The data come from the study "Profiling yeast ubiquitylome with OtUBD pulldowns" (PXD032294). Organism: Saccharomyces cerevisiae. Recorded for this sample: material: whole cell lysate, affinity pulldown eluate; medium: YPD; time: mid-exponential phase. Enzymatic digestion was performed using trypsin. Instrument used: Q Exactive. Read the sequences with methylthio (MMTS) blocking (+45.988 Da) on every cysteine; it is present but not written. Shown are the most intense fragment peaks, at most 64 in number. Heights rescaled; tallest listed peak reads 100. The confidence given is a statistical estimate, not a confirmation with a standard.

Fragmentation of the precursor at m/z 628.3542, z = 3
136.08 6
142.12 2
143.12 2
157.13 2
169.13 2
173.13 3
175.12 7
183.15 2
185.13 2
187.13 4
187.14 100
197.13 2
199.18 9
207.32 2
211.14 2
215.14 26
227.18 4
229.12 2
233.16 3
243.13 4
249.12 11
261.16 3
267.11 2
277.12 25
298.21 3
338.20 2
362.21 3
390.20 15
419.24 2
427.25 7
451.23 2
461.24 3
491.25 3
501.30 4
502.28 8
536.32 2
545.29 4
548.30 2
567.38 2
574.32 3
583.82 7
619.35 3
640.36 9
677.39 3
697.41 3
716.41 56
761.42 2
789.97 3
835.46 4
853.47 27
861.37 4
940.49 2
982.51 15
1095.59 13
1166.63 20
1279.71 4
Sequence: TLFELLALEHPSIMIR, probability 99%
Matched intensity: 84%
From protein: Lysophospholipase NTE1 (NTE1, Q04958)
Residues: 1051-1066
Species: Saccharomyces cerevisiae
Peak labels:
int. LA-CO: 157.13
y(1): 175.12
int. LA: 185.13
a(2): 187.14
b(2)-H2O: 197.13
int. LL-CO: 199.18
b(2): 215.14
int. LL: 227.18
int. LF-CO: 233.16
int. EL: 243.13
int. FE-CO: 249.12
int. LF: 261.16
int. EH: 267.11
int. FE: 277.12
int. LLA: 298.21
b(3): 362.21
int. LFE: 390.20
y(3): 419.24
int. ALEH: 451.23
b(4): 491.25
y(9)++: 548.30
y(10)++: 583.82
y(5): 619.35
y(11)++: 640.36
y(6): 716.41
y(13)++: 761.42
y(7)-H2O: 835.46
y(7): 853.47
y(8): 982.51
y(9): 1095.59
y(10): 1166.63
y(11): 1279.71